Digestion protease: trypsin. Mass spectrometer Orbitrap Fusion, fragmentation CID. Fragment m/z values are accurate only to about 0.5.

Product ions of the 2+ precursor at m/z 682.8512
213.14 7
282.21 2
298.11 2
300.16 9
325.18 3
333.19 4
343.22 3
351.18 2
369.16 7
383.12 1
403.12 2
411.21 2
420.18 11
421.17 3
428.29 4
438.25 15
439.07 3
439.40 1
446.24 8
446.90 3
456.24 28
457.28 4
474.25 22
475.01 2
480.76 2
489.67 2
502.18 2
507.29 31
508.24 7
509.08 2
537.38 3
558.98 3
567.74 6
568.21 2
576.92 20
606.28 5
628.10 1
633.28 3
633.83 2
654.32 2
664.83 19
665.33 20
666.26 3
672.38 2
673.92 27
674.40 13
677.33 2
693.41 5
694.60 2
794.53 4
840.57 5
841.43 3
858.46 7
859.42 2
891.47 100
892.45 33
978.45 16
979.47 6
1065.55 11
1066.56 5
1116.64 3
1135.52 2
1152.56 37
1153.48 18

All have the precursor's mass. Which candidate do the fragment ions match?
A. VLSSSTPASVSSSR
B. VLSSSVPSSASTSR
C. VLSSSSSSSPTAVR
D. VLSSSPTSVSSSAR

Choice D, VLSSSPTSVSSSAR.

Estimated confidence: high, 99%
Labelled peaks: {"213.14": "b_2", "282.21": "b_3-H2O", "300.16": "b_3", "333.19": "y_3", "369.16": "b_4-H2O", "420.18": "y_4", "421.17": "y_4 M+1", "456.24": "b_5-H2O", "457.28": "b_5-H2O M+1", "474.25": "b_5", "507.29": "y_5", "508.24": "y_5 M+1", "576.92": "y_12++", "606.28": "y_6", "633.28": "y_13++", "654.32": "b_7-H2O", "672.38": "b_7", "673.92": "prec-H2O++", "693.41": "y_7", "694.60": "y_7 M+1", "794.53": "y_8", "840.57": "b_9-H2O", "841.43": "b_9-H2O M+1", "858.46": "b_9", "859.42": "b_9 M+1", "891.47": "y_9", "892.45": "y_9 M+1", "978.45": "y_10", "979.47": "y_10 M+1", "1065.55": "y_11", "1066.56": "y_11 M+1", "1135.52": "y_12-NH3", "1152.56": "y_12", "1153.48": "y_12 M+1"}